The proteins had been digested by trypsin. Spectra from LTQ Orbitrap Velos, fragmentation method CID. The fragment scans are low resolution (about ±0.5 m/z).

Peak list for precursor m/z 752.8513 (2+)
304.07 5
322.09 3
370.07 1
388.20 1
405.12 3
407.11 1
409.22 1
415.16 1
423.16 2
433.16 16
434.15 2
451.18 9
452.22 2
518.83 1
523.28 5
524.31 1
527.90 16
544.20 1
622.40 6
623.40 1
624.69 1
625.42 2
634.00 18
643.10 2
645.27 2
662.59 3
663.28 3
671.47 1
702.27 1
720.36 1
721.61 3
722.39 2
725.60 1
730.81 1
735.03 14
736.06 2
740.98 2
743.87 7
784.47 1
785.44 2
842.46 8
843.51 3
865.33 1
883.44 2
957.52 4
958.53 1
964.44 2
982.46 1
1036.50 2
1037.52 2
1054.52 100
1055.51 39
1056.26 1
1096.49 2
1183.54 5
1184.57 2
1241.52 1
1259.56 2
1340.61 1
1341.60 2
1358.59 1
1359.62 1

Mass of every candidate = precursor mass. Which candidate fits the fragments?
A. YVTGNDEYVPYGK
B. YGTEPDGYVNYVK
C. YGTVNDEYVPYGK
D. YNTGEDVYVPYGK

Option B: YGTEPDGYVNYVK. The matched b and y ions number 3 for A, 21 for B, 6 for C and 3 for D.

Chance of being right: 99%
Peak annotations: 1054.52: y9; 1055.51: y9 iso1; 634.00: y11-H2O++; 527.90: y9++; 433.16: b4-H2O; 451.18: b4; 842.46: y7; 743.87: prec-H2O++; 622.40: y5; 1183.54: y10; 523.28: y4; 304.07: b3-H2O; 957.52: y8; 843.51: y7 iso1; 322.09: b3; 663.28: b6; 1036.50: y9-H2O; 423.16: a4; 1184.57: y10 iso1; 964.44: b9-H2O; 785.44: y6; 434.15: b4-H2O iso1; 452.22: b4 iso1; 623.40: y5 iso1; 524.31: y4 iso1; 958.53: y8 iso1